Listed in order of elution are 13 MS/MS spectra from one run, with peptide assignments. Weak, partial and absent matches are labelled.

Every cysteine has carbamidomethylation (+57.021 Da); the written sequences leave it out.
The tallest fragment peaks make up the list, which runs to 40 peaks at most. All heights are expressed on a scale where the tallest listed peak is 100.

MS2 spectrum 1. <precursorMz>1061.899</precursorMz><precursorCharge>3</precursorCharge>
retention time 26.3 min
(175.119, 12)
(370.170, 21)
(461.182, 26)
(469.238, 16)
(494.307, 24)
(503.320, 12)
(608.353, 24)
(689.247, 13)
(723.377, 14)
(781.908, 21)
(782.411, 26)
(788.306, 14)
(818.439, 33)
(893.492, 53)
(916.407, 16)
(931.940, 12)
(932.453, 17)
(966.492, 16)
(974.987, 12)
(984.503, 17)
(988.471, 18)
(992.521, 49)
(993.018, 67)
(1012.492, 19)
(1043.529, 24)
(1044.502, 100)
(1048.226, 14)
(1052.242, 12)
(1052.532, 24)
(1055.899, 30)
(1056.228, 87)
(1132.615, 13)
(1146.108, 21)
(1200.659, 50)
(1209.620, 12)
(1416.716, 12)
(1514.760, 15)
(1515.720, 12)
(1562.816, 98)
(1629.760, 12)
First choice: RPVRPHTVEKPVPSSSGGDAHVPHGSQVIR
Confidence: 0.60
Other candidates: something else - 0.40
Identified fragments: y1 = 175.119 | y8 = 893.492 | b19(2+) = 992.521 | b19(2+) isotope = 993.018 | p-H2O(3+) = 1055.899 | p-NH3(3+) = 1056.228 | b22(2+) = 1146.108 | y11 = 1200.659

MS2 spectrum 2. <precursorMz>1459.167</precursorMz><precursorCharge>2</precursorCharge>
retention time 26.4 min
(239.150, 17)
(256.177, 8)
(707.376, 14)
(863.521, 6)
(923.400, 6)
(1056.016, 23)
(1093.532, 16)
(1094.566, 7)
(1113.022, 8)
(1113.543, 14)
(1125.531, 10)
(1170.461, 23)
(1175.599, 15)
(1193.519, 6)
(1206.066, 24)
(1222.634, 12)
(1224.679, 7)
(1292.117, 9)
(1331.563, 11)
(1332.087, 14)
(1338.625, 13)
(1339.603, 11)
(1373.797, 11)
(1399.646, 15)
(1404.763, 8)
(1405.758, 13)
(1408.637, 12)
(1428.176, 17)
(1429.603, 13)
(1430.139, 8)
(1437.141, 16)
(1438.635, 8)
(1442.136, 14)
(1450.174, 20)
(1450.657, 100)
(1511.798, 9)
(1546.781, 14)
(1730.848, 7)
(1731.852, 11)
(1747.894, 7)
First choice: VRPPQEEQEREQLQPHENGEGNSET
Confidence: 0.90
Identified fragments: b2-NH3 = 239.150 | b2 = 256.177 | b6 = 707.376 | b17(2+) = 1056.016 | b9 = 1093.532 | b18(2+) = 1113.022 | y11 = 1170.461 | b20(2+) = 1206.066 | y23(2+) = 1331.563 | b24(2+) = 1399.646 | p-H2O(2+) = 1450.174 | p-NH3(2+) = 1450.657 | b14-NH3 = 1730.848 | b14-NH3 isotope = 1731.852 | b14 = 1747.894

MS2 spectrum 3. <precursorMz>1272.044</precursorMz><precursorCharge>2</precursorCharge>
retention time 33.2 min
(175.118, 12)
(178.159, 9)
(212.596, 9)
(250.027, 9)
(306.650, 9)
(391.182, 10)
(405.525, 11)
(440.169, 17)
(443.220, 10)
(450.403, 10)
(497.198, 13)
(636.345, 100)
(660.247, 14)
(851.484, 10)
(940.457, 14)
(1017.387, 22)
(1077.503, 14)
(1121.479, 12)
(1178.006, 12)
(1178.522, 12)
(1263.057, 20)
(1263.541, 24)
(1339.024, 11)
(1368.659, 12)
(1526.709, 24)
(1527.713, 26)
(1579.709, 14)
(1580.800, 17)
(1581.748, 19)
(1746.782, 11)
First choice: GMGGHGYGGAGDASSGFHGGHFVHMR
Confidence: 0.90
Identified fragments: y1 = 175.118 | b5 = 440.169 | y3 = 443.220 | b6 = 497.198 | b7 = 660.247 | y8 = 940.457 | b12 = 1017.387 | y9 = 1077.503 | y24(2+) = 1178.006 | p-H2O(2+) = 1263.057 | p-NH3(2+) = 1263.541 | y12 = 1368.659 | y14 = 1526.709 | y14 isotope = 1527.713

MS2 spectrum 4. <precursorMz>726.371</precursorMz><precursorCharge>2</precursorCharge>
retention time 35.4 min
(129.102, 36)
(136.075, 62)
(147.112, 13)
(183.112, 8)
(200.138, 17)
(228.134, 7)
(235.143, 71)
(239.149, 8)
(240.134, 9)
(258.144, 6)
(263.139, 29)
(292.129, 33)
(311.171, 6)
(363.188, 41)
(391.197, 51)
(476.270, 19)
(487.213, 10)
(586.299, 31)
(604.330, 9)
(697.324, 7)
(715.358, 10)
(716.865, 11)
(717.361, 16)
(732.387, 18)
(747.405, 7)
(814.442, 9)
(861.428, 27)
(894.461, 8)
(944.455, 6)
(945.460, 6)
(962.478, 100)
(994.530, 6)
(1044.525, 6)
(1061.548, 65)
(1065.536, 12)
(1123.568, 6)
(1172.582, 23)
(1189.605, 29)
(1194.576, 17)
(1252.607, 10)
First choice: VYQVTEQQISEK
Confidence: 0.99
Identified fragments: y1-H2O = 129.102 | immonium Y = 136.075 | y1 = 147.112 | int(QV-CO) = 200.138 | int(QV) = 228.134 | a2 = 235.143 | y2-H2O = 258.144 | b2 = 263.139 | int(YQ) = 292.129 | y3 = 363.188 | b3 = 391.197 | y4 = 476.270 | int(TEQQ) = 487.213 | y10-H2O(2+) = 586.299 | y5 = 604.330 | y6-NH3 = 715.358 | p-H2O(2+) = 717.361 | y6 = 732.387 | y7 = 861.428 | y8-NH3 = 945.460 | y8 = 962.478 | y9-NH3 = 1044.525 | y9 = 1061.548 | y10-NH3 = 1172.582 | y10 = 1189.605

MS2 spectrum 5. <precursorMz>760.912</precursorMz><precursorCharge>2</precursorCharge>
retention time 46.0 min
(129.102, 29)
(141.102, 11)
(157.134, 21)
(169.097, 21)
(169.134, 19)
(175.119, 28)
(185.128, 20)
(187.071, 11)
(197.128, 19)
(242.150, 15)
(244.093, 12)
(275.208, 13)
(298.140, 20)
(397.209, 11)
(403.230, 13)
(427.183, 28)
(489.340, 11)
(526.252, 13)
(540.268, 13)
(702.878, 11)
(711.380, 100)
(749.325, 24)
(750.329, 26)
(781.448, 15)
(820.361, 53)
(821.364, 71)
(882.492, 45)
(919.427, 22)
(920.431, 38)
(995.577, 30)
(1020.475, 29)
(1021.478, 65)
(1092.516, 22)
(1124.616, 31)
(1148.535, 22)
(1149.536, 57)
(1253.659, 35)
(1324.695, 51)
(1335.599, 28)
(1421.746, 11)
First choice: VPAEEITYETLKK
Confidence: 0.99
Identified fragments: y1-H2O = 129.102 | a2 = 169.134 | b2 = 197.128 | y2 = 275.208 | int(PAE) = 298.140 | b4 = 397.209 | int(PAEE) = 427.183 | y4 = 489.340 | b5 = 526.252 | int(PAEEI) = 540.268 | y12(2+) = 711.380 | y6 = 781.448 | y7 = 882.492 | y8 = 995.577 | y9 = 1124.616 | y10 = 1253.659 | y11 = 1324.695 | y12 = 1421.746
Probably co-isolated: LAGEGATVAACDLDR (2+, m/z 759.86): y1 = 175.119 | b2 = 185.128 | b3 = 242.150 | y3 = 403.230 | y6 = 749.325 | y7 = 820.361 | y8 = 919.427 | y9 = 1020.475 | y11 = 1148.535

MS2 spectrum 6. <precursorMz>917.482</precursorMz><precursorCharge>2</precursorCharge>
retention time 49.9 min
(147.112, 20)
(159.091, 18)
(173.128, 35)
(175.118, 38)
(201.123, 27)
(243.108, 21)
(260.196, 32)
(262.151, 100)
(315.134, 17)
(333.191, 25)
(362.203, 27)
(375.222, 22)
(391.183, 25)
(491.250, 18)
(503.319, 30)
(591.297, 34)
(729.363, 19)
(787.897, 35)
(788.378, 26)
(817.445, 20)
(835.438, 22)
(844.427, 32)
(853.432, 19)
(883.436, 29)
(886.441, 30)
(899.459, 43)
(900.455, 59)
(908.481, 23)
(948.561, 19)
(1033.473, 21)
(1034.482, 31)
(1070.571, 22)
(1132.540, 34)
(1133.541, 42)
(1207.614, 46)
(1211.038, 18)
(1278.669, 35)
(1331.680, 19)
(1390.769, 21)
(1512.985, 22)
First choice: TVNQLAHALHMDKDLK
Confidence: 0.99
Identified fragments: y1 = 147.112 | a2 = 173.128 | b2 = 201.123 | y2 = 260.196 | y3 = 375.222 | y4 = 503.319 | b14(2+) = 787.897 | b8 = 835.438 | b15(2+) = 844.427 | y7 = 886.441 | p-H2O(2+) = 908.481 | y9 = 1070.571 | y10 = 1207.614 | y11 = 1278.669

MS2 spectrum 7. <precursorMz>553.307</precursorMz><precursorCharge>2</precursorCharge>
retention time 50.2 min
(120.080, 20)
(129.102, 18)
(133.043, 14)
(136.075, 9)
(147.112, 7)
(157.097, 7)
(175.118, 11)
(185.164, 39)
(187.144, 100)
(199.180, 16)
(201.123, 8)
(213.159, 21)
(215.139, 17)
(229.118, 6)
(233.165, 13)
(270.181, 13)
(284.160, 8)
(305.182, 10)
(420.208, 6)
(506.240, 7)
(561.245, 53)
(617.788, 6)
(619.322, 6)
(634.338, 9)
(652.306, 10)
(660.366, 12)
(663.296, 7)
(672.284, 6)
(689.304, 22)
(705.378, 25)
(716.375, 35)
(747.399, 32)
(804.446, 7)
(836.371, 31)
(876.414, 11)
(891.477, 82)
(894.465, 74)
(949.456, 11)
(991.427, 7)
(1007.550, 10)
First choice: TISVATLDGTK
Confidence: 0.99
Identified fragments: y1-H2O = 129.102 | y1 = 147.112 | a2 = 187.144 | b2 = 215.139 | b3-H2O = 284.160 | y3 = 305.182 | y4 = 420.208 | y6 = 634.338 | y7 = 705.378 | y8 = 804.446 | y9 = 891.477
Probably co-isolated: VLFSSNGGVVK (2+, m/z 553.81): b2 = 213.159 | y7 = 660.366 | y8 = 747.399 | y9 = 894.465 | y10 = 1007.550

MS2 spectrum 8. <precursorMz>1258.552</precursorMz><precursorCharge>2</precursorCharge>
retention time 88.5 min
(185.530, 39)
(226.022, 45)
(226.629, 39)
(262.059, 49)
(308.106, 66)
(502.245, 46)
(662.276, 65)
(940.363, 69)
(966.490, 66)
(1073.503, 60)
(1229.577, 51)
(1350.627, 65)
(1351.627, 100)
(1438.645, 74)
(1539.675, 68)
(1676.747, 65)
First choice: FCFDAISHTSPVTLYDCHSMK
Confidence: 0.90
Identified fragments: b2 = 308.106 | y4 = 502.245 | y5 = 662.276 | y7 = 940.363 | y11 = 1350.627 | y11 isotope = 1351.627

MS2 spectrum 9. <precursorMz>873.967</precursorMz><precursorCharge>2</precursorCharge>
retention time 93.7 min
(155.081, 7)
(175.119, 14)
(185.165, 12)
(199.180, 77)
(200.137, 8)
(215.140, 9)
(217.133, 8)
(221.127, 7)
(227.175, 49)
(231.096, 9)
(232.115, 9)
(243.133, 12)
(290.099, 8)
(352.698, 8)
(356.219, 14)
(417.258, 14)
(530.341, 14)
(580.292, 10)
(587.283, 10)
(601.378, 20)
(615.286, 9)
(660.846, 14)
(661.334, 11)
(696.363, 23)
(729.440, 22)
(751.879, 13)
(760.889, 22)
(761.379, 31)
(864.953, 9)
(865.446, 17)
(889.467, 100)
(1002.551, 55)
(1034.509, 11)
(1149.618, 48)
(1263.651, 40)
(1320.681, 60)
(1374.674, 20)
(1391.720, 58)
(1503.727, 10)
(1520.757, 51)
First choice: LLEAGNFICQALNRK
Confidence: 0.99
Identified fragments: a2 = 199.180 | int(LE-CO) = 215.140 | b2 = 227.175 | int(LE) = 243.133 | b3 = 356.219 | y3 = 417.258 | y4 = 530.341 | y5 = 601.378 | y11(2+) = 660.846 | y12(2+) = 696.363 | y6 = 729.440 | y13-H2O(2+) = 751.879 | y13(2+) = 760.889 | p-NH3(2+) = 865.446 | y7 = 889.467 | y8 = 1002.551 | y9 = 1149.618 | y10 = 1263.651 | y11 = 1320.681 | y12 = 1391.720 | y13-NH3 = 1503.727 | y13 = 1520.757

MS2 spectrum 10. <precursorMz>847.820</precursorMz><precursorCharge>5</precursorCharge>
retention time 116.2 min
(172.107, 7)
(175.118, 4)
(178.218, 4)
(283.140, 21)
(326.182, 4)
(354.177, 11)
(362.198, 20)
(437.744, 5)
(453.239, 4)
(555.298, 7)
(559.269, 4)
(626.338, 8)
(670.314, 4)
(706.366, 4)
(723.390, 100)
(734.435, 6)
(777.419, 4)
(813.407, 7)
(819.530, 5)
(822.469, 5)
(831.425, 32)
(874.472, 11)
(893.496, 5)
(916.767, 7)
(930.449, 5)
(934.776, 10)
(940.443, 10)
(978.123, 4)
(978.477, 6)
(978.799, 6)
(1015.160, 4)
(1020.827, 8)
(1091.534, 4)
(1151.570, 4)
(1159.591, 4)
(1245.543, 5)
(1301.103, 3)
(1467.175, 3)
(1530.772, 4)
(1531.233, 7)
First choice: ETKAEEELDAEVLEVFHPTHEWQALQPGQAVPAGSHVR
Confidence: 0.90
Identified fragments: y1 = 175.118 | int(QPG) = 283.140 | int(PGQA) = 354.177 | y7(2+) = 362.198 | y5 = 555.298 | b5 = 559.269 | y6 = 626.338 | b6-H2O = 670.314 | y7-NH3 = 706.366 | y7 = 723.390 | y8 = 822.469 | y9 = 893.496 | b23(3+) = 916.767 | b8 = 930.449 | b24(3+) = 940.443 | b25(3+) = 978.123 | b26(3+) = 1020.827 | b11 = 1245.543

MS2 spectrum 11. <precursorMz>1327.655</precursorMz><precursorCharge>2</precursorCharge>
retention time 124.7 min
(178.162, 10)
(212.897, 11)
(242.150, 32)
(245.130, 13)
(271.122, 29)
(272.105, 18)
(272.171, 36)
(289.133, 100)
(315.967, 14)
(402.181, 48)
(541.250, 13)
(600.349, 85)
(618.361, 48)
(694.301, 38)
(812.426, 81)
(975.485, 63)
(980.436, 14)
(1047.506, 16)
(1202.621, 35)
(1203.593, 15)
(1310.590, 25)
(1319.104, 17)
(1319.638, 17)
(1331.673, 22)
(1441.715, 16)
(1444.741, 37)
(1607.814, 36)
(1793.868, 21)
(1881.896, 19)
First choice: LQCKPFSWYLENIYPDSQIPR
Confidence: 0.99
Identified fragments: b2 = 242.150 | int(PF) = 245.130 | y2 = 272.171 | int(CK) = 289.133 | b3 = 402.181 | y5 = 600.349 | y7 = 812.426 | y8 = 975.485 | b8 = 1047.506 | y10 = 1202.621 | y11 = 1331.673 | y12 = 1444.741 | y13 = 1607.814 | y14 = 1793.868

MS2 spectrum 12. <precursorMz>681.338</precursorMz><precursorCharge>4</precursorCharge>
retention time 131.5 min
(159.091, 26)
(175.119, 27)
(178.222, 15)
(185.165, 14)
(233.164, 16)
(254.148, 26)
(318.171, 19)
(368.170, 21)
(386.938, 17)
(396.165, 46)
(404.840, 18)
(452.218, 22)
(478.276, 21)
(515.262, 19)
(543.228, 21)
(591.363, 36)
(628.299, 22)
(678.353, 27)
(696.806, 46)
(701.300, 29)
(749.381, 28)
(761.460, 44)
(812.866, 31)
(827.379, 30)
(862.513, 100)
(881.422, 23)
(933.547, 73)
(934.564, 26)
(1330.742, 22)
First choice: (pyro)-QFHFTGWPDHGVPYHATGLLGFVR
Confidence: 0.90
Identified fragments: immonium W = 159.091 | y1 = 175.119 | int(GVP) = 254.148 | a3 = 368.170 | b3 = 396.165 | y4 = 478.276 | b4 = 543.228 | y5 = 591.363 | b12(2+) = 696.806 | b6 = 701.300 | y7 = 761.460 | y8 = 862.513 | y9 = 933.547 | y12 = 1330.742

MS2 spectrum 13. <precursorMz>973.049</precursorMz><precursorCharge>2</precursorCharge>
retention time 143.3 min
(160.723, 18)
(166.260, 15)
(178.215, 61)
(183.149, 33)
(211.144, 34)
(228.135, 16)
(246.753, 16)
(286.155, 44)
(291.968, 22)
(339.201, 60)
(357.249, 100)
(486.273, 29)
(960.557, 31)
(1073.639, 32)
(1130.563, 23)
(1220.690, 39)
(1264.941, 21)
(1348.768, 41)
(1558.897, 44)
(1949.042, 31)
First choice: VWTPLQFININYVPLK
Confidence: 0.90
Identified fragments: int(PL-CO) = 183.149 | int(PL) = 211.144 | int(IN) = 228.135 | b2 = 286.155 | int(PLQ) = 339.201 | y3 = 357.249 | int(PLQF) = 486.273 | y8 = 960.557 | y9 = 1073.639 | y10 = 1220.690 | y11 = 1348.768 | y13 = 1558.897

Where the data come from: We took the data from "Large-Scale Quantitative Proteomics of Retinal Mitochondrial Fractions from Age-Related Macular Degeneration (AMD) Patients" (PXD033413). The sample under study is from Homo sapiens. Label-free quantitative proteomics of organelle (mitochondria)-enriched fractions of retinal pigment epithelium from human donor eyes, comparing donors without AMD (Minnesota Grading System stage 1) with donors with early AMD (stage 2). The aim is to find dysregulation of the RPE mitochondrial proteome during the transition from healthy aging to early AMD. The sample: material: retinal pigment epithelium, organelle-enriched fraction; clinical group: early AMD (Minnesota Grading System stage 2). Proteolytic enzyme: trypsin. For these measurements the instrument was Orbitrap Fusion Lumos.